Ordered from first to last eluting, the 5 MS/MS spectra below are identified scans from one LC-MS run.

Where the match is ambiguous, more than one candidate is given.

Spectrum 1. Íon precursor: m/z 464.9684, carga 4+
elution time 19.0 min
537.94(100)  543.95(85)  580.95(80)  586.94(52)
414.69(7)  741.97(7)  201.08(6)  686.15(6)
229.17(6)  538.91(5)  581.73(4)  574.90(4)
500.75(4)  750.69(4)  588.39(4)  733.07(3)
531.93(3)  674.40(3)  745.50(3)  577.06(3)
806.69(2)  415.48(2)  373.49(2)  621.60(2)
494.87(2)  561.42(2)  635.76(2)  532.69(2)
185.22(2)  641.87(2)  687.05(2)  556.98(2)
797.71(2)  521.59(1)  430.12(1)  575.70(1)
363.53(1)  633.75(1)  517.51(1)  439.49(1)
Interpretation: VEEEEERCQHLQAEK [90%]
Protein match: Myosin-9 (MYH9, P35579)
Residues: 924-938
Species: Homo sapiens
Interpreted peaks: 201.08 [a2], 229.17 [b2], 543.95 [y13^3+], 586.94 [y14^3+], 588.39 [y5], 621.60 [y10^2+], 686.15 [y11^2+], 745.50 [b6], 750.69 [y12^2+]

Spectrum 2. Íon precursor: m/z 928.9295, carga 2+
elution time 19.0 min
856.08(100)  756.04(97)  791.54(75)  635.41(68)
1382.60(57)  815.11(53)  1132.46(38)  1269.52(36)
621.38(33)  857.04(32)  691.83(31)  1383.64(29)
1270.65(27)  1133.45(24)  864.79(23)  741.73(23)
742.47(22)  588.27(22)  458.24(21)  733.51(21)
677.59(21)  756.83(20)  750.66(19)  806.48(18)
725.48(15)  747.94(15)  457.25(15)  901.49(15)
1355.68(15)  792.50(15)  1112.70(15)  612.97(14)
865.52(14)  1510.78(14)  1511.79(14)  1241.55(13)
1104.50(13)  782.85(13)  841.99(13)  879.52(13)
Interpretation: VEEEEERCQHLQAEK [90%]
Protein match: Myosin-9 (MYH9, P35579)
Residues: 924-938
Species: Homo sapiens
Interpreted peaks: 457.25 [y4-H2O], 458.24 [y4-NH3], 588.27 [y5 or a5], 621.38 [y10^2+], 635.41 [b10^2+], 691.83 [b11^2+], 725.48 [y6], 750.66 [y12^2+], 756.04 [b12^2+], 791.54 [b13^2+], 815.11 [y13^2+], 856.08 [b14^2+], 879.52 [y14^2+], 901.49 [b7], 1104.50 [a9], 1112.70 [y9], 1132.46 [b9], 1133.45 [b9 iso1], 1241.55 [y10], 1269.52 [b10], 1270.65 [b10 iso1], 1382.60 [b11], 1383.64 [b11 iso1], 1510.78 [b12], 1511.79 [b12 iso1]

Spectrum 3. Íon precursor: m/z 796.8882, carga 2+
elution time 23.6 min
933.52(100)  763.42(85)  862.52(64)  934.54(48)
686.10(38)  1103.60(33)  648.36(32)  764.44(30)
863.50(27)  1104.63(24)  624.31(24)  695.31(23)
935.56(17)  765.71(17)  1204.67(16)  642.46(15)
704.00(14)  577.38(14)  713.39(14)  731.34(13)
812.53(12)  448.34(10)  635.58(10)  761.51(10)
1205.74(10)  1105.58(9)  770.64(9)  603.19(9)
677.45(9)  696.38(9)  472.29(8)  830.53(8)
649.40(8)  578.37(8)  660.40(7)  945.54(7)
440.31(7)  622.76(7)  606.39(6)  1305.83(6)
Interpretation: GETTTK[+42.0106]AVDAETAEK [99%]
Theoretical neutral mass: 1591.7577 Da
Mass error: +2.6 ppm
Intensity explained: 75%
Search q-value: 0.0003
Protein match: Immunoglobulin G-binding protein G (spg, P06654)
Residues: 310-324
Species: Streptococcus sp.
Residues the ladder does not order: G1-E2, T12-K15
Interpreted peaks: 448.34 [y4], 472.29 [b5-H2O], 577.38 [y5], 603.19 [y11^2+], 642.46 [b6-H2O], 648.36 [y6], 649.40 [y6 iso1], 660.40 [b6], 704.00 [y13^2+], 713.39 [b7-H2O], 731.34 [b7], 763.42 [y7], 764.44 [y7 iso1], 812.53 [b8-H2O], 830.53 [b8], 862.52 [y8], 863.50 [y8 iso1], 933.52 [y9], 934.54 [y9 iso1], 945.54 [b9], 1103.60 [y10], 1104.63 [y10 iso1], 1204.67 [y11], 1205.74 [y11 iso1], 1305.83 [y12]

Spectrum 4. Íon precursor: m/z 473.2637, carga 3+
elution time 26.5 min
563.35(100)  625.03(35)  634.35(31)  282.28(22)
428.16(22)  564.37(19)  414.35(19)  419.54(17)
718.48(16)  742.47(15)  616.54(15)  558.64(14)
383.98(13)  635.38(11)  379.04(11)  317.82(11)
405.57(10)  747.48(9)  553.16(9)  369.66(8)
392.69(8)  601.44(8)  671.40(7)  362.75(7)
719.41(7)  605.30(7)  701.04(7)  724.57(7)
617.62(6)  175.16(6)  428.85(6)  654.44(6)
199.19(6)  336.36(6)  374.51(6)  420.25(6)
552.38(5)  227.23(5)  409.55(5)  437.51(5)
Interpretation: NLSKVELAEICAK [90%]
Protein match: N-acetylgalactosamine kinase (GALK2, Q01415)
Residues: 165-177
Species: Homo sapiens
Interpreted peaks: 282.28 [y5^2+], 317.82 [y6^2+], 336.36 [b6^2+], 374.51 [y7^2+], 383.98 [b7-H2O^2+], 392.69 [b7^2+], 419.54 [b8-H2O^2+], 428.16 [b8^2+], 552.38 [y10^2+], 563.35 [y5], 564.37 [y5 iso1], 634.35 [y6], 635.38 [y6 iso1], 671.40 [b6], 747.48 [y7]

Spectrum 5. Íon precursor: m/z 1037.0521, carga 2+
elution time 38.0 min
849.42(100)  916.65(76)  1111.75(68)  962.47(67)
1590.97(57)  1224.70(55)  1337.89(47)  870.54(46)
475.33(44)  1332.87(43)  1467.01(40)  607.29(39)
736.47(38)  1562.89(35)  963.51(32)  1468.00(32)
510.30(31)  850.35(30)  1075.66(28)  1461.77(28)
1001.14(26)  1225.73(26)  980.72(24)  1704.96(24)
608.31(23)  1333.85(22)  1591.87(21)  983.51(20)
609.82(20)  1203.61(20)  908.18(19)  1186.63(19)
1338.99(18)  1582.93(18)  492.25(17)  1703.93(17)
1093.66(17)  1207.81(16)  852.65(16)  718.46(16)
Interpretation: LKKLEEEQIILEDQNCK [90%]
Protein match: Myosin-9 (MYH9, P35579)
Residues: 973-989
Species: Homo sapiens
Interpreted peaks: 492.25 [y4], 607.29 [y5], 718.46 [y6-H2O], 736.47 [y6], 849.42 [y7], 850.35 [y7 iso1], 852.65 [b7-H2O or y14^2+], 870.54 [b7], 916.65 [y15^2+], 962.47 [y8], 963.51 [y8 iso1], 980.72 [y16^2+ or b8-H2O], 1075.66 [y9], 1093.66 [b9-H2O], 1111.75 [b9], 1186.63 [y10-NH3], 1203.61 [y10], 1207.81 [b10-NH3], 1224.70 [b10], 1225.73 [b10 iso1], 1332.87 [y11], 1333.85 [y11 iso1], 1337.89 [b11], 1338.99 [b11 iso1], 1461.77 [y12], 1467.01 [b12], 1468.00 [b12 iso1], 1590.97 [y13], 1591.87 [y13 iso1], 1703.93 [y14]

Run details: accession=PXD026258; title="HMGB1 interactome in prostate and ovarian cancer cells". The biological material was derived from Homo sapiens. Sample conditions: material: cancer cells. Proteolysis: trypsin. How were the spectra acquired? On LTQ Orbitrap Velos, using CID. Fragment tolerance: 0.5 m/z.